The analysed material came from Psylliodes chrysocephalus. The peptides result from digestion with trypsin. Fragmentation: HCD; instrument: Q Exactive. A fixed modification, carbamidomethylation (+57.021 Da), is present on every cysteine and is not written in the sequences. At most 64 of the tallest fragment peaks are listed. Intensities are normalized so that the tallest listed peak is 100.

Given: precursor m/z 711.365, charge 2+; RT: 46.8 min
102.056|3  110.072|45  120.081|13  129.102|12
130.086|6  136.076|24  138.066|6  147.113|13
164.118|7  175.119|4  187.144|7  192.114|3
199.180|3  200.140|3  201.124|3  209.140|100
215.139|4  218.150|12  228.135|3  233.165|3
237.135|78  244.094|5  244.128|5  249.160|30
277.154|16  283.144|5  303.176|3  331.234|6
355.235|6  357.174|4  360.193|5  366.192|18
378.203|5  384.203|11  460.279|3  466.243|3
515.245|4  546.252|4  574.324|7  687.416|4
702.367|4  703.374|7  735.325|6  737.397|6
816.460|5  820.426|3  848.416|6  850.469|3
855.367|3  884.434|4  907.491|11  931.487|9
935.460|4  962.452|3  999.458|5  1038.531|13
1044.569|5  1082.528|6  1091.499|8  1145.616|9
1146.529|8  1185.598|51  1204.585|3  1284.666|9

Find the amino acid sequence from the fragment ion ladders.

Neutral precursor mass: 1420.715 Da, from m/z 711.365 at charge 2+.

y series, C-terminal residue first, counted from water plus a proton (19.018):
y1 147.113: +128.095 = K
y2 218.150: +71.037 = A
y3 331.234: +113.084 = L/I
y4 460.279: +129.045 = E
y5 574.324: +114.045 = N
y7 850.469: +276.145 = a mass that would fit L/I + Y
y8 907.491: +57.022 = G
y9 1038.531: +131.040 = M
y10 1185.598: +147.067 = F
y11 1284.666: +99.068 = V
Last y -> MH+ (whole peptide): 137.06 = H

For the b series, read from the N-terminus and start from a proton (1.007):
b2 237.135: +236.128 = a mass that would fit H + V
b3 384.203: +147.068 = F
b4 515.245: +131.042 = M
b6 735.325: +220.080 = a mass that would fit G + Y
b7 848.416: +113.091 = L/I
b8 962.452: +114.036 = N
b9 1091.499: +129.047 = E
b10 1204.585: +113.086 = L/I
Gap between the last b ion and the whole peptide (MH+, less water): 199.13 = a mass that would fit A + K

Joining the ladders at b 735.325 and y 850.469: 163.06 = Y

The peptide assignment is HVFMGYLNELAK, for which the calculated mass is 1420.717 Da. The masses do not tell L from I, so that choice is not read from the ladders.

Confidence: very strong
Fragment annotation: a2+ (209.140), b2+ (237.135), y10+ (1185.598), H immonium (110.072), YL-CO internal (249.160), Y immonium (136.076), b3-H2O+ (366.192), YL internal (277.154), y1+ (147.113), y9+ (1038.531), F immonium (120.081), y2+ (218.150), y1-H2O+ (129.102), y8+ (907.491), b3+ (384.203), y11+ (1284.666), b9+ (1091.499), y5+ (574.324), y1-NH3+ (130.086), b6+ (735.325), y3+ (331.234), b7+ (848.416), NE internal (244.094), b9++ (546.252), b4+ (515.245), parent-H2O++ (702.367), y4+ (460.279), b8+ (962.452), y7+ (850.469), LN internal (228.135), y2-NH3+ (201.124), y2-H2O+ (200.140), b10+ (1204.585), E immonium (102.056)